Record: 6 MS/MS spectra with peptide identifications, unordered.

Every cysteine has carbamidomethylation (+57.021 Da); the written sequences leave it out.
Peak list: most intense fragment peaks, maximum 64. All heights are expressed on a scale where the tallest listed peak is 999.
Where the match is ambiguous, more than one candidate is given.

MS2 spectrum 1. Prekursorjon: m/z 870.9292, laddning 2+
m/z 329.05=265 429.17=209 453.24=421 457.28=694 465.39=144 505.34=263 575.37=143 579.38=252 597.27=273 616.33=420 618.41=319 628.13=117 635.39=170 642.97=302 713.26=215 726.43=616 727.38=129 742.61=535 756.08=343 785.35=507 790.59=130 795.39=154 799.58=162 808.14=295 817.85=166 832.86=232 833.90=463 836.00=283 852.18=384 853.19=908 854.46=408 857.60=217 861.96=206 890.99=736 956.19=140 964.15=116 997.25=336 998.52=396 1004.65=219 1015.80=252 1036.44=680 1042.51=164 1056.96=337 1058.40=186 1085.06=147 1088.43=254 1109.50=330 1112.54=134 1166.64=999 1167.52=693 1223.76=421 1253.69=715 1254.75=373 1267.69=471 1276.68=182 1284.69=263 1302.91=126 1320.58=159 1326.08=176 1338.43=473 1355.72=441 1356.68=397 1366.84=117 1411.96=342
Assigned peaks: 457.28 = y5 | 726.43 = y8 +PTA | 854.46 = y9 +Q | 1109.50 = y12 +PGT | 1166.64 = y13 +G | 1253.69 = y14 +S | 785.35 = y18^2+ | 1112.54 = b13 | 1284.69 = b15 +TA | 1355.72 = b16 +A | 861.96 = precursor-H2O^2+ | 727.38 = y8 13C | 1167.52 = y13 13C | 1254.75 = y14 13C | 1356.68 = b16 13C
Peptide call: GNASGTSGPGTQPTAAPAAK [99%]
Taxon: Ceratopteris richardii

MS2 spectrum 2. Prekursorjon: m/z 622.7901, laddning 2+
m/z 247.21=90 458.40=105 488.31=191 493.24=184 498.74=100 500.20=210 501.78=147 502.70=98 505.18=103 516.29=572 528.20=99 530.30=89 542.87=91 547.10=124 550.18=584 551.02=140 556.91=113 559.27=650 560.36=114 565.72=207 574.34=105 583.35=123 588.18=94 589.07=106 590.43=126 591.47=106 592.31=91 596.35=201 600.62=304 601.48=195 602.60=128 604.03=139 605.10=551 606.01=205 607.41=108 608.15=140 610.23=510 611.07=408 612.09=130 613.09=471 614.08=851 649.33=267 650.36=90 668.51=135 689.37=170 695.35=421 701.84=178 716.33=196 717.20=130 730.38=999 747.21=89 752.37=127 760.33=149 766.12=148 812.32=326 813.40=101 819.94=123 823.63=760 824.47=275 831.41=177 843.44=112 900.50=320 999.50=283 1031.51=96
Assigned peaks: 493.24 = y5 | 550.18 = y6 +G | 649.33 = y7 +V | 812.32 = y8 +Y | 596.35 = b5 | 695.35 = b6 +V | 752.37 = b7 +G | 614.08 = precursor-H2O^2+ | 551.02 = y6 13C | 650.36 = y7 13C | 813.40 = y8 13C
Peptide call: GFDIYVGGGM[Oxidation]GR [90%]
Taxon: Ceratopteris richardii

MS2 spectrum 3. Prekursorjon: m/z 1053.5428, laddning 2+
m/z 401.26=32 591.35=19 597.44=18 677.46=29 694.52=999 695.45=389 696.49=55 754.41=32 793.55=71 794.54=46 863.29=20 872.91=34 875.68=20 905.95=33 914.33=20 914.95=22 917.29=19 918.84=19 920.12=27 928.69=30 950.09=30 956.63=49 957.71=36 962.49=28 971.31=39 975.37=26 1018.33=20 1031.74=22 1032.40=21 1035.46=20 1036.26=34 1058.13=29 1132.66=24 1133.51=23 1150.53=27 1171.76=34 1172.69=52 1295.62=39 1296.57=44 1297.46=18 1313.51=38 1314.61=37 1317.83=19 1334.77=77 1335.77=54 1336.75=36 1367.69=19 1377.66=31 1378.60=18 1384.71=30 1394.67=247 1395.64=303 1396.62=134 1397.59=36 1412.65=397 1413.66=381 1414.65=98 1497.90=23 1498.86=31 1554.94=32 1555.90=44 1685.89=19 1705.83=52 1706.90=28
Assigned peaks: 401.26 = y3 +ILR | 597.44 = y5 +PV | 694.52 = y6 +P | 793.55 = y7 +V | 956.63 = y8 +Y | 1171.76 = y10 +NT | 1334.77 = y11 +Y | 1497.90 = y12 +Y | 1554.94 = y13 +G | 1685.89 = y14 +M | 928.69 = y16^2+ +IG | 1150.53 = b10 | 1313.51 = b11 +Y | 1412.65 = b12 +V | 1705.83 = b15 +PPV | 677.46 = y6-NH3 | 591.35 = b6-H2O | 754.41 = b7-H2O | 1032.40 = b9-NH3 | 1295.62 = b11-H2O | 1296.57 = b11-NH3 | 1394.67 = b12-H2O | 1395.64 = b12-NH3 | 1384.71 = a12 | 695.45 = y6 13C | 794.54 = y7 13C | 957.71 = y8 13C | 1297.46 = b11-NH3 13C | 1314.61 = b11 13C | 1335.77 = y11 13C | 1396.62 = b12-NH3 13C | 1413.66 = b12 13C | 1706.90 = b15 13C
Peptide call: SYIGMGYYNTYVPPVILR [99%]
Taxon: Ceratopteris richardii

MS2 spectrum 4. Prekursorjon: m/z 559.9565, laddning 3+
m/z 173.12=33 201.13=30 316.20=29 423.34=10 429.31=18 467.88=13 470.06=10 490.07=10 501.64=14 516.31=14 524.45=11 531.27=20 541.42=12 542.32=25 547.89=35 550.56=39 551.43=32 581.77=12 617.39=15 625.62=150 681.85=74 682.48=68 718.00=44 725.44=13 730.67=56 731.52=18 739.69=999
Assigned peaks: 625.62 = y10^2+ | 681.85 = y11^2+ +I | 739.69 = y12^2+ +D | 201.13 = b2 +SL | 316.20 = b3 +D | 429.31 = b4 +I | 173.12 = a2
Peptide call: SLDIDRPTYTNLNR [90%]

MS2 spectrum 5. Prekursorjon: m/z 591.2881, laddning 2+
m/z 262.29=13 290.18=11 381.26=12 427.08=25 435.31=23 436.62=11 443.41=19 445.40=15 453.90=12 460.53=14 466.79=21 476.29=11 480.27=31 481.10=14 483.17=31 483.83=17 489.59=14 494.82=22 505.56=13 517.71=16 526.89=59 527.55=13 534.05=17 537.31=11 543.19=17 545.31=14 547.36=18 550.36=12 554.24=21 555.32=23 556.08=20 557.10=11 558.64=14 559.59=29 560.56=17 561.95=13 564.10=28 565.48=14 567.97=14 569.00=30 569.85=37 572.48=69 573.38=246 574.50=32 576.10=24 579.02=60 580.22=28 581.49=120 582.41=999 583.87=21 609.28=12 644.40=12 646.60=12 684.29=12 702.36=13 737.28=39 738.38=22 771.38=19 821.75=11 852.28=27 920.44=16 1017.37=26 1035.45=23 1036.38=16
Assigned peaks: 480.27 = y4 | 737.28 = y6 +KE | 852.28 = y7 +D | 483.17 = y8^2+ +L | 526.89 = y9^2+ +S | 573.38 = b5 | 427.08 = b4-H2O | 555.32 = b5-H2O | 1017.37 = b9-H2O | 582.41 = precursor-H2O^2+ | 574.50 = b5 13C | 738.38 = y6 13C
Peptide call: ESLDKEFADK [99%]
Taxon: Ceratopteris richardii

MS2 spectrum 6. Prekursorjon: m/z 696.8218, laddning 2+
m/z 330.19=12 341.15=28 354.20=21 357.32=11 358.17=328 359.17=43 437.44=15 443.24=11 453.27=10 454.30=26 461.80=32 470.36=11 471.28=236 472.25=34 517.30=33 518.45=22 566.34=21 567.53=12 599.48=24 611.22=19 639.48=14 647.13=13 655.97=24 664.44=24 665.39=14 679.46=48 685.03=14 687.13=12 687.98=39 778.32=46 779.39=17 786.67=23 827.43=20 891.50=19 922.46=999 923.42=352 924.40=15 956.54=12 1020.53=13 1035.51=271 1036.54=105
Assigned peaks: 566.34 = y4 | 922.46 = y7 +PCV | 461.80 = y7^2+ | 1035.51 = y8 +I | 358.17 = b3 +NGW | 471.28 = b4 +I | 827.43 = b7 +PCV | 341.15 = b3-NH3 | 454.30 = b4-NH3 | 687.98 = precursor-H2O^2+ | 359.17 = b3 13C | 472.25 = b4 13C | 923.42 = y7 13C | 1036.54 = y8 13C
Peptide call: NGWIPCVEFDR [99%]
Taxon: Ceratopteris richardii

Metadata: Species sampled: Ceratopteris richardii. Proteolysis: trypsin. Spectra were acquired on Orbitrap Fusion. Fragment tolerance: 0.5 m/z.